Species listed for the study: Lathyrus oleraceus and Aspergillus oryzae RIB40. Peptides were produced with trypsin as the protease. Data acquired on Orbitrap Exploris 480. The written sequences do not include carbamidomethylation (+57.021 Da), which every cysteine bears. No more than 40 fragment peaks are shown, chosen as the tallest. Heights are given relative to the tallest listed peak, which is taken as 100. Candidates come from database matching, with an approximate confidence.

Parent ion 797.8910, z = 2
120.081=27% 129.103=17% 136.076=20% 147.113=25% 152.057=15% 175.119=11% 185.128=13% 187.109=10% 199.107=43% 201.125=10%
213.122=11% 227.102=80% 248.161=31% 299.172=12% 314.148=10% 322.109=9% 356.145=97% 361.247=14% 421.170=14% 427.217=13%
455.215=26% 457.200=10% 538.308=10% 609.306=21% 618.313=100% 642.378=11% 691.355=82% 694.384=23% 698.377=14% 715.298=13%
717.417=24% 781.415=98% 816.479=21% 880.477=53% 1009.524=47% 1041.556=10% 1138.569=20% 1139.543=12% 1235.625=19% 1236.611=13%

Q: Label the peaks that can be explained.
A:
m/z 120.081: immonium F
m/z 129.103: y1-18
m/z 147.113: y1
m/z 187.109: internal VS
m/z 199.107: internal TP
m/z 227.102: internal PE
m/z 248.161: y2
m/z 322.109: internal SSM(+15.99)
m/z 356.145: internal PEE
m/z 361.247: y3
m/z 455.215: internal PEEV
m/z 609.306: y11-18^2
m/z 618.313: y11^2
m/z 694.384: y6
m/z 715.298: b6
m/z 717.417: y7-64
m/z 781.415: y7
m/z 816.479: y8-64
m/z 880.477: y8
m/z 1009.524: y9
m/z 1138.569: y10
m/z 1235.625: y11

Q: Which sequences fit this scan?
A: (-17.03)-QFTPEEVSSM(+15.99)VLTK
ID confidence: 0.90

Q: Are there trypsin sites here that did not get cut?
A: No site was missed.

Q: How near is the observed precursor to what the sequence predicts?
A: Taking 797.8871 as the calculated m/z, the error equals +4.9 ppm.

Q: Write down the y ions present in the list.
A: y1, y2, y3, y6, y7, y8, y9, y10 and y11.

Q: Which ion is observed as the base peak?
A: For m/z 618.313, the assignment is y11^2: the last 11 residues (PEEVSSMVLTK), charge 2+.